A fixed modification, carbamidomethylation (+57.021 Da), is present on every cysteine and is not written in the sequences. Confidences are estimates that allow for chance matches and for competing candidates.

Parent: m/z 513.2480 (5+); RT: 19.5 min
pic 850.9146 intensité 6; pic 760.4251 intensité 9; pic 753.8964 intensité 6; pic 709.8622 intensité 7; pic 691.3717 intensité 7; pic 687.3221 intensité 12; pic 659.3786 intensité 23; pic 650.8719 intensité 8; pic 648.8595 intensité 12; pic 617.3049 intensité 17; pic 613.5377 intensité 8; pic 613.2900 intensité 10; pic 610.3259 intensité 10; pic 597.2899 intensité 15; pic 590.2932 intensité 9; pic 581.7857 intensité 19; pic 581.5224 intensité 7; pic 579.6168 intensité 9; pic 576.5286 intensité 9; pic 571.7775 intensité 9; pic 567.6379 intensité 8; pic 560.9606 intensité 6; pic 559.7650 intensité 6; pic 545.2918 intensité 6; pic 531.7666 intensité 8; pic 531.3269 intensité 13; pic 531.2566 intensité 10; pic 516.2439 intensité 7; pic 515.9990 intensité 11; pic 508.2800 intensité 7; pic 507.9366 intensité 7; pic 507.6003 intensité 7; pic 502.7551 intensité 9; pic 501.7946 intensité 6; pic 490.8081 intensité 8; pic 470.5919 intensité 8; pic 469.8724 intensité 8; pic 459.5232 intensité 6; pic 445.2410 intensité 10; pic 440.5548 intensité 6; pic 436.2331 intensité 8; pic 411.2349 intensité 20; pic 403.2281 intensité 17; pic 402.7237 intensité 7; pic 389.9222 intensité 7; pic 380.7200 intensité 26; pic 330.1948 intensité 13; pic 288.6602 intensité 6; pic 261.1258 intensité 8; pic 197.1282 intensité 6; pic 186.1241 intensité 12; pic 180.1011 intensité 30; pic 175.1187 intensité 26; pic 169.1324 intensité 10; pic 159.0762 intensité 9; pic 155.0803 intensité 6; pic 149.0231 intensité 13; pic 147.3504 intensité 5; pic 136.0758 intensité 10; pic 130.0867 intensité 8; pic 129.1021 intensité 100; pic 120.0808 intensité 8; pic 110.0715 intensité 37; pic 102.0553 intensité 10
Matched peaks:
- 110.0715: imm. H
- 380.7200: y7++
- 175.1187: y1
- 659.3786: y6
- 581.7857: y11++
- 403.2281: y3
- 617.3049: y12++
- 531.3269: y4
- 330.1948: y6++
- 687.3221: y21+++
- 531.2566: y10++
- 102.0553: imm. E
- 445.2410: y8++
- 502.7551: y9++
- 760.4251: y7
- 579.6168: y18+++
- 436.2331: y8-H2O++
- 261.1258: b2
- 709.8622: y14++
- 197.1282: b2-CH4SO
Peptide call: LM(ox)ELHGEGSSSGKATGDETGAKVER [0.99]
PTMs: oxidation on M2
Elemental formula: C103H172N32O42S
Monoisotopic mass: 2561.2028 Da
Precursor mass error: +0.3 ppm
Explained intensity: 37%
Cleavages seen: 14 of 24
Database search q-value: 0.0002
From protein: Small ribosomal subunit protein eS1 (RPS3A, P61247)
Residues: 228-252
Neutral mass: 2561.204 Da
Order not shown by the fragments: L1-M2, E3-L4, H5-E7, G8-S11, G12-K13, G20-A21, V23-E24

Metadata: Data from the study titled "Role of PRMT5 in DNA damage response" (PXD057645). This sample is of Homo sapiens origin. The protease used was trypsin. The measurements used Orbitrap Exploris 240 as the mass spectrometer and HCD for fragmentation.